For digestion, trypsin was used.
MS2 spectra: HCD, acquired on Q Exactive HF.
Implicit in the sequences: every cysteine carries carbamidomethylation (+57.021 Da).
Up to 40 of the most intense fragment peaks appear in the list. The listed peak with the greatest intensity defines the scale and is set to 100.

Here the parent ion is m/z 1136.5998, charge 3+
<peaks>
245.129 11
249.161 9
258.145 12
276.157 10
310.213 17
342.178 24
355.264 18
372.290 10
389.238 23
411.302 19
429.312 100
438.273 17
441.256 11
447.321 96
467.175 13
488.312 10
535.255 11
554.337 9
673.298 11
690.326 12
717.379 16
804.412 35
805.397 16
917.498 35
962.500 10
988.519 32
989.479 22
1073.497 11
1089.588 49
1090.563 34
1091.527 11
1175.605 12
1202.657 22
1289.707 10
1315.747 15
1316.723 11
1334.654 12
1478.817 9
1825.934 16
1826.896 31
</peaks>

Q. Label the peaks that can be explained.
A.
- int(PF), 245.129
- y2-H2O+, 258.145
- y2+, 276.157
- int(PVL), 310.213
- b3+, 342.178
- y3+, 389.238
- int(PVLQ), 438.273
- y4+, 488.312
- int(PFPVL), 554.337
- b6-NH3+, 673.298
- b6+, 690.326
- y6+, 717.379
- y7+, 804.412
- y8+, 917.498
- y9+, 988.519
- b9+, 989.479
- b10-NH3+, 1073.497
- y10+, 1089.588
- y11+, 1202.657
- y12+, 1315.747
- b12+, 1334.654
- y13+, 1478.817

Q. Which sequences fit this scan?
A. NNLQGYGEITPFPVLQSAYLITALSNDVLEK [very strong]

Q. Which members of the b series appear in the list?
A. b3, b6, b9 and b12.

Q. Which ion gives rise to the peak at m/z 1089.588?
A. m/z 1089.588 is labelled y10+, which refers to the last 10 residues (TALSNDVLEK), charge 1+.

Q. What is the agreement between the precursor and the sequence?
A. Calculated m/z 1136.5960 implies an error of +3.4 ppm.